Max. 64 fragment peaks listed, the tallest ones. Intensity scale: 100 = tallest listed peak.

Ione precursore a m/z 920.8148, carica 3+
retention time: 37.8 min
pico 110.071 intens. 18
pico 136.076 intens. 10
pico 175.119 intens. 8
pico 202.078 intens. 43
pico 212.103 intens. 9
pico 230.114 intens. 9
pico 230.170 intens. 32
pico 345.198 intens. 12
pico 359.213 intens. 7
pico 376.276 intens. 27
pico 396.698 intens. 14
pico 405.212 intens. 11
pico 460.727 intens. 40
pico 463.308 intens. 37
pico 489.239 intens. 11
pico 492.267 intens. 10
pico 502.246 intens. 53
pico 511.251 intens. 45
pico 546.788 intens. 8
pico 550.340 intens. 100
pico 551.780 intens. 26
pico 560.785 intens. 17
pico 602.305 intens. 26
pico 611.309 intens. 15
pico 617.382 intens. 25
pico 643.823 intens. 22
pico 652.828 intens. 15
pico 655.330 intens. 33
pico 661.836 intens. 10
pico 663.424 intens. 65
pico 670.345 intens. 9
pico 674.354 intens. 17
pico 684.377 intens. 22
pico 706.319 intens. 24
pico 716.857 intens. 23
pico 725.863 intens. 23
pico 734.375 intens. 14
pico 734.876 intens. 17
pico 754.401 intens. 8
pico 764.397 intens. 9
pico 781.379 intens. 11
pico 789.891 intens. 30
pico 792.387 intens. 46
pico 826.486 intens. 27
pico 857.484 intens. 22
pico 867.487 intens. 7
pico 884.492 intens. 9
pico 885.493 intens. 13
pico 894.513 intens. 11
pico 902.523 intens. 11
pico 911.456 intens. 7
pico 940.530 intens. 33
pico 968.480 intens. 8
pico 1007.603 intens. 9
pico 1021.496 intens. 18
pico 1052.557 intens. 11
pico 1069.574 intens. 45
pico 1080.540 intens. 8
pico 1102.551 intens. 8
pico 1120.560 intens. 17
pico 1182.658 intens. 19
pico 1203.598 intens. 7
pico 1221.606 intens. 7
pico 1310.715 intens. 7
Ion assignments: 376.276 y1, 463.308 y2, 550.340 y3, 663.424 y4, 826.486 y5, 940.530 y6, 1182.658 y8, 1310.715 y9, 345.198 b1, 492.267 b2, 655.330 b3, 792.387 b4, 396.698 b4 2+, 460.727 b5 2+, 1021.496 b6, 511.251 b6 2+, 1120.560 b7, 560.785 b7 2+, 1221.606 b8, 611.309 b8 2+, 661.836 b9 2+, 725.863 b10 2+, 789.891 b11 2+, 502.246 b6-H2O 2+, 1102.551 b7-H2O, 551.780 b7-H2O 2+, 1203.598 b8-H2O, 602.305 b8-H2O 2+, 652.828 b9-H2O 2+, 716.857 b10-H2O 2+, 781.379 b11-NH3 2+, 764.397 a4, 212.103 int. QT-H2O, 230.114 int. QT, 110.071 imm. H, 136.076 imm. Y, 230.170 whole tag
Sequences that fit:
- [TMT6plex]-DFYHQTVTTQQVE[Methyl]NYISSK[TMT6plex] (very weak, 30%)

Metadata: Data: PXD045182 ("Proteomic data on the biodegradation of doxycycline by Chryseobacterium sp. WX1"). The material is from Chryseobacterium sp. P567. Recorded for this sample: strain: WX1; material: cells; time: 24 h; medium: doxycycline degradation medium. Proteins were digested with trypsin. MS/MS on Orbitrap Exploris 480, fragmentation by HCD.